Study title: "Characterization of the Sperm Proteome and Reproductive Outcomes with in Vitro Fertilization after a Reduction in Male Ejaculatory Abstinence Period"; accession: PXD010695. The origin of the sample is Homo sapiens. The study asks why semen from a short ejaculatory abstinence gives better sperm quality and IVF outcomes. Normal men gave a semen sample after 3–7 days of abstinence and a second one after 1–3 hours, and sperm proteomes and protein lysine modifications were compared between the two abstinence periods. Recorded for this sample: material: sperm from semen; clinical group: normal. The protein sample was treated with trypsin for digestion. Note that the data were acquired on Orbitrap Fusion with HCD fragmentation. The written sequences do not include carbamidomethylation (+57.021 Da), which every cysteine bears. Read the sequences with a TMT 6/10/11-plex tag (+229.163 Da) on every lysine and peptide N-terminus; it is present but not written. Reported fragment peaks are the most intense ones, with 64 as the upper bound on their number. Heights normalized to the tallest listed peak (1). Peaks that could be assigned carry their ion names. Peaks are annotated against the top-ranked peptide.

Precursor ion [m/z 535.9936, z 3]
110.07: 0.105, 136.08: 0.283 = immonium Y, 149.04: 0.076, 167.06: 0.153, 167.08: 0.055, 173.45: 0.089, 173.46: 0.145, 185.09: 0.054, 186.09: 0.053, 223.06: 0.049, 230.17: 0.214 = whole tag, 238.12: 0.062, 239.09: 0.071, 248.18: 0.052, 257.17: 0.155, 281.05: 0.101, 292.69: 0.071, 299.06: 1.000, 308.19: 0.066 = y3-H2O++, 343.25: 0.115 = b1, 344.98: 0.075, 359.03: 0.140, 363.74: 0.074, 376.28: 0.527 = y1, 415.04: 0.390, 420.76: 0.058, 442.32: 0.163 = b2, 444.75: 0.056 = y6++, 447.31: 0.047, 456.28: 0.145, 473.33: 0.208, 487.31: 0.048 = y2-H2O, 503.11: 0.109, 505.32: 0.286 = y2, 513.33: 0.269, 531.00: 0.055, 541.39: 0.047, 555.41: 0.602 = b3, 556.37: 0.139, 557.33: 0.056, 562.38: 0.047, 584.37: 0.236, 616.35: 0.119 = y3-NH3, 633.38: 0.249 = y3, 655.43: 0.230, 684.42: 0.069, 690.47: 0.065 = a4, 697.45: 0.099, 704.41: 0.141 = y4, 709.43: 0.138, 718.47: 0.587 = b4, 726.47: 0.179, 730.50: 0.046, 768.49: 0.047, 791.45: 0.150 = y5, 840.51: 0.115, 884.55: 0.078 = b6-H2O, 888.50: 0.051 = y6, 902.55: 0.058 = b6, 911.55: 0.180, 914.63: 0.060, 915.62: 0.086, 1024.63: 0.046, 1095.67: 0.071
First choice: LVLYPSAQEK [99%]
Precursor error: +2.9 ppm
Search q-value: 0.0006
From protein: 2',5'-phosphodiesterase 12 (PDE12, Q6L8Q7)
Organism: Homo sapiens